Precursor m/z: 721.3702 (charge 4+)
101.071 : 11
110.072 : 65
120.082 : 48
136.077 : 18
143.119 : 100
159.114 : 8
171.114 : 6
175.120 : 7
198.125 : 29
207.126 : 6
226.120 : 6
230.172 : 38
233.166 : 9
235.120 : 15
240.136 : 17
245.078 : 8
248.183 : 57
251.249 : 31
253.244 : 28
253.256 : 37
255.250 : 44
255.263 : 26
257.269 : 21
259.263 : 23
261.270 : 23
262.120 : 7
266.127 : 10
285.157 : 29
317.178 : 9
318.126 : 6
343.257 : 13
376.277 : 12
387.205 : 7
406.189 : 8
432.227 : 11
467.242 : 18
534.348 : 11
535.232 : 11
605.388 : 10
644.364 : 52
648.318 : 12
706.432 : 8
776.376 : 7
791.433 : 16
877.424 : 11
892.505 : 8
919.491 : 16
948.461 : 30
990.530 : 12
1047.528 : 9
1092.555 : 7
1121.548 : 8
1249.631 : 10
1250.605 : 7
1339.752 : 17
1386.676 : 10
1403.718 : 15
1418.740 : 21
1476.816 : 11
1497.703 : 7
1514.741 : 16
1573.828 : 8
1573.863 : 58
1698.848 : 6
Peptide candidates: {"[+229.1629]-IWDFQAMQHQIAHVATQIEAC[+57.0215]R": "very strong, 99%"}
Chemical formula: C124[13C]4H197N36[15N]O35S2
Monoisotopic mass: 2881.4319 Da
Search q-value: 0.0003
Measured neutral mass: 2881.452 Da
Stretches of unproven order: W2-D3, M7-Q8, H9-Q10, I11-H13, A20-C21
Fragment annotation: {"175.120": "y1", "406.189": "y3", "535.232": "y4", "648.318": "y5", "776.376": "y6", "877.424": "y7", "948.461": "y8", "1047.528": "y9", "343.257": "b1", "644.364": "b3", "791.433": "b4", "919.491": "b5", "990.530": "b6", "1249.631": "b8", "1514.741": "b10", "318.126": "y2-NH3", "101.071": "immonium Q", "110.072": "immonium H", "120.082": "immonium F", "230.172": "cleaved tag"}

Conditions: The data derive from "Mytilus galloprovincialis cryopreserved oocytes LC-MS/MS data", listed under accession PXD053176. In terms of species, the sample is from Mytilus galloprovincialis. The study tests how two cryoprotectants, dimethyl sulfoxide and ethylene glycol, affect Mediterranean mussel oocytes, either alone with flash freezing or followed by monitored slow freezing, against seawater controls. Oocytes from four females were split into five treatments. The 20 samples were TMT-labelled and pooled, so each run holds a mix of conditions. The sample: material: oocytes; multiplexed conditions: seawater control, DMSO 1.5 M, ethylene glycol 1.5 M, each cryoprotectant with flash freezing or monitored slow freezing; fraction: 8. Enzyme: trypsin. MS/MS acquired on LTQ Orbitrap Elite.